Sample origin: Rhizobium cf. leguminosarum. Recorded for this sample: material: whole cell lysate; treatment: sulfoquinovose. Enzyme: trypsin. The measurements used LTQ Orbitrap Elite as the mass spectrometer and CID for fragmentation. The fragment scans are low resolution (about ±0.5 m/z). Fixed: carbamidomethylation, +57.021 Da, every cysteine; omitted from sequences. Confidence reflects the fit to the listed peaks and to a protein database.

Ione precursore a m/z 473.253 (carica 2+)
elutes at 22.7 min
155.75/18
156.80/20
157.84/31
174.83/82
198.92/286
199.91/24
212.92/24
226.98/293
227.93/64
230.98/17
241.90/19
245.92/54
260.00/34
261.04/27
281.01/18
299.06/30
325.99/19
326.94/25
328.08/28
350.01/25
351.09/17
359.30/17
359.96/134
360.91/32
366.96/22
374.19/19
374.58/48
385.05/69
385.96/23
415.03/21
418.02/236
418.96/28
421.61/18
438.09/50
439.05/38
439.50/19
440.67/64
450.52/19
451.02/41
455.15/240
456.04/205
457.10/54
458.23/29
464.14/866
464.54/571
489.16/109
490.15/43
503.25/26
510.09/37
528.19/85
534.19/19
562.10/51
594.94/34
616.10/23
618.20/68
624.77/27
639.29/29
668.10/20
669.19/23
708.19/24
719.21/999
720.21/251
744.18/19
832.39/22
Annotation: 174.83 -> y1 +R, 418.02 -> y4 +GAD, 489.16 -> y5 +A, 618.20 -> y6 +E, 719.21 -> y7 +T, 359.96 -> y7^2, 832.39 -> y8 +I, 226.98 -> b2 +LI, 328.08 -> b3 +T, 528.19 -> b5 +EA, 510.09 -> b5-H2O, 198.92 -> a2, 464.14 -> precursor-H2O^2, 418.96 -> y4 M+1, 490.15 -> y5 M+1, 720.21 -> y7 M+1
Top candidate: LITEAGADR
P(correct): 0.99
Lower-ranked matches: -
Chemical formula: C39H68N12O15 | Intensity explained: 60% | Bond coverage: 6 of 8 | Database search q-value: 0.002 | Measured neutral mass: 944.491 Da | Order not fixed by the main ion series: G6-D8